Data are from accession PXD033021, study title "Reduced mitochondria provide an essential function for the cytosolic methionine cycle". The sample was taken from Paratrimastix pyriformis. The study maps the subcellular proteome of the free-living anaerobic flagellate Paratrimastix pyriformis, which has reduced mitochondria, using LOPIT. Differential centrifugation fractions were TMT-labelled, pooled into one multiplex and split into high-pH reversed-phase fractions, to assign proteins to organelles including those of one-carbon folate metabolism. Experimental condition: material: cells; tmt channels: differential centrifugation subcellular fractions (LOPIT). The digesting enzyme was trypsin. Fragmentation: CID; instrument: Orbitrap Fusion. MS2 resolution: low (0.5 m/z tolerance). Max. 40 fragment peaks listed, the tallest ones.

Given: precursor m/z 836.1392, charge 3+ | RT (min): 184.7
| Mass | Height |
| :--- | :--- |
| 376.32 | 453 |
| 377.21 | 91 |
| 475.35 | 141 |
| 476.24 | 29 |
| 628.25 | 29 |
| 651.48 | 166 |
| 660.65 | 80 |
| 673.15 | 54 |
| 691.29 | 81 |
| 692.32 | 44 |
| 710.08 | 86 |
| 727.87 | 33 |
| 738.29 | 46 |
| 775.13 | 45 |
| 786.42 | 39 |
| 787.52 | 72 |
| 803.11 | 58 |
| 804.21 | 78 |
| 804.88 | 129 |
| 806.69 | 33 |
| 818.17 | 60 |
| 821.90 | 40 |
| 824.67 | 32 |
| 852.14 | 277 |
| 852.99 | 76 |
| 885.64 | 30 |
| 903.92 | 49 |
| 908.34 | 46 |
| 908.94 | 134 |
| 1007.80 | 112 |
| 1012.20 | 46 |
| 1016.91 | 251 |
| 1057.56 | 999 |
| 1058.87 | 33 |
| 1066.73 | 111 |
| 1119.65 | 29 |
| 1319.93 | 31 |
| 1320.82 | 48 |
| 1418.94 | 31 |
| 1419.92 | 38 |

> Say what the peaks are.
376.32 [y1] | 475.35 [y2] | 691.29 [y4] | 1119.65 [b8] | 660.65 [b10++] | 1418.94 [b11] | 710.08 [b11++] | 852.14 [b14++] | 908.94 [b15++] | 1016.91 [b17++] | 786.42 [y5-H2O] | 787.52 [y5-NH3] | 885.64 [y6-H2O] | 651.48 [b10-H2O++] | 1007.80 [b17-H2O++] | 1057.56 [b18-H2O++] | 377.21 [y1 iso1] | 476.24 [y2 iso1] | 692.32 [y4 iso1]

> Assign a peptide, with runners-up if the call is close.
[TMT6plex]-IWDMSSGLTVVGQVLDTVK[TMT6plex]
How sure: 0.99